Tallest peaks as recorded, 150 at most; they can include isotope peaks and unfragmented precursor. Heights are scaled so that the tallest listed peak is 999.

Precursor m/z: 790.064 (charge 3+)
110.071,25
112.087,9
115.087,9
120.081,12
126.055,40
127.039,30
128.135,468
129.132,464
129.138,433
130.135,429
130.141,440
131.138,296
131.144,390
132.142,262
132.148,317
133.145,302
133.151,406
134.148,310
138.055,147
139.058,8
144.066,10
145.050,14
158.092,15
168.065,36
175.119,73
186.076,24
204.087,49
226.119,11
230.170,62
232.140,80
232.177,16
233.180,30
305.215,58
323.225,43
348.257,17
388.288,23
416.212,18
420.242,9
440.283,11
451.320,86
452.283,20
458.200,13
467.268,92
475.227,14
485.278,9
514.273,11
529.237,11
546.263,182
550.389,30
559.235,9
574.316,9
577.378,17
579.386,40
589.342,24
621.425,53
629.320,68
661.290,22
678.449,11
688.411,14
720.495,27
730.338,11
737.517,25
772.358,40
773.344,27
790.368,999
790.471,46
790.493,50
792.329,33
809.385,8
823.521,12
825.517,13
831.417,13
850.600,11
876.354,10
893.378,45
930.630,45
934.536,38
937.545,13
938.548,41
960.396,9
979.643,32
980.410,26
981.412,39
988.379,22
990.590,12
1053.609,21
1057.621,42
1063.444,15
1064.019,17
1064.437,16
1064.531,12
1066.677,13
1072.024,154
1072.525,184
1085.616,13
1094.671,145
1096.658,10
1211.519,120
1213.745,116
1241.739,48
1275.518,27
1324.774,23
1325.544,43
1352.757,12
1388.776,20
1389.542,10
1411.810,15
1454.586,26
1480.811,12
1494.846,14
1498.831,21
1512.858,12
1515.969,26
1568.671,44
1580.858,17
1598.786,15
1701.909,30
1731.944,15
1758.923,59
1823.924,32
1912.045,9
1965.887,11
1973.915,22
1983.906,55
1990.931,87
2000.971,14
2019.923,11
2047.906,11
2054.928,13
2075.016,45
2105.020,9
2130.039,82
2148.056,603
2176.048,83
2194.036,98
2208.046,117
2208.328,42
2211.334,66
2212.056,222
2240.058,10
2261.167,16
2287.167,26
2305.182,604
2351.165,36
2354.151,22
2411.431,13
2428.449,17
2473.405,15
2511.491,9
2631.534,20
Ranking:
1) [TMTpro]-K[TMTpro]LEDFM[Oxidation]STMDANGER - 99%
PTMs: a TMTpro tag on the N-terminus, a TMTpro tag on K1 and oxidation on M6
Formula: C87[13C]14H164N22[15N]4O34S2
Backbone bonds with an ion: 12 of 14
Protein match: Spectrin beta chain, non-erythrocytic 2 (Sptbn2, Q9QWN8)
Residues: 1213-1227
Observed mass: 2367.170 Da
Residues the ladder does not order: N12-E14
Fragment ions: y1 (175.119), y4 (475.227), y5 (546.263), y6 (661.290), y7 (792.329), y8 (893.378), y9 (980.410), y12 (1389.542), b1 (737.517), b2 (850.600), b3 (979.643), b4 (1094.671), b5 (1241.739), b6 (1388.776), y1-NH3 (158.092), y4-NH3 (458.200), y5-NH3 (529.237), y8-NH3 (876.354), y10-CH4SO (1063.444), y12-CH4SO (1325.544), y13-CH4SO (1454.586), b6-CH4SO (1324.774), b7-CH4SO (1411.810), b8-CH4SO (1512.858), b10-CH4SO (1758.923), b14-H2O (2176.048), a4 (1066.677), a5 (1213.745), imm. R-NH3 (112.087), imm. F (120.081), intact tag (305.215), reporter ion (128.135), reporter ion (129.132), reporter ion (129.138), reporter ion (130.135), reporter ion (130.141), reporter ion (131.138), reporter ion (131.144), reporter ion (132.142), reporter ion (132.148), reporter ion (133.145), reporter ion (133.151), reporter ion (134.148)

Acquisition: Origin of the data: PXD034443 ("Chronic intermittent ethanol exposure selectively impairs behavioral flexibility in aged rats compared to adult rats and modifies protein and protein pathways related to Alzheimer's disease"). Species sampled: Rattus norvegicus. The sample: material: hippocampus; time: aged (70 weeks old at start); tmt mix: ethanol gavage and water gavage rats; fraction: 1. Proteins were digested with trypsin. The instrument was Q Exactive HF.